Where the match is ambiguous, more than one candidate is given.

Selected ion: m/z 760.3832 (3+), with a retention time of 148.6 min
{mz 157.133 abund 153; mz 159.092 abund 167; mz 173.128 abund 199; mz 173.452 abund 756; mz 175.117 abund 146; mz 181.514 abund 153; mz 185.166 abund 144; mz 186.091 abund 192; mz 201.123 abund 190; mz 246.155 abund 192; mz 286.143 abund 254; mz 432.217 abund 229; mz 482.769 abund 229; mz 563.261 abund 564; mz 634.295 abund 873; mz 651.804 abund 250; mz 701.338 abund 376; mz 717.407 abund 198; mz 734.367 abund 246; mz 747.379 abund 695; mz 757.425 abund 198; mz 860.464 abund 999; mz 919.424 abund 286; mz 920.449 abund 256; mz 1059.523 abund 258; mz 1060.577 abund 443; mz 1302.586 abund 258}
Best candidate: EGVYAGGDAVTGAATVILAMEAGR
Match probability: 90%
Chemical formula: C97H159N27O34S
Theoretical neutral mass: 2278.1263 Da
Error: +0.6 ppm
Intensity explained: 58%
Cleavages seen: 9 of 23
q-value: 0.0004
Order taken from the database: E1-V3, Y4-G7, D8-V10, T11-A14, T15-V16, L18-A19, E21-G23
Matched peaks:
175.117  y1
432.217  y4
563.261  y5
747.379  y7
860.464  y8
1060.577  y10
286.143  b3
634.295  b7
919.424  b10
1302.586  b15-H2O
173.128  int. VT-CO
201.123  int. VT

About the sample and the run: The sample: material: cell lysate; treatment: vehicle (DMSO); time: 4 h. Enzymatic digestion was performed using trypsin. Tandem mass spectra were obtained on Orbitrap Fusion.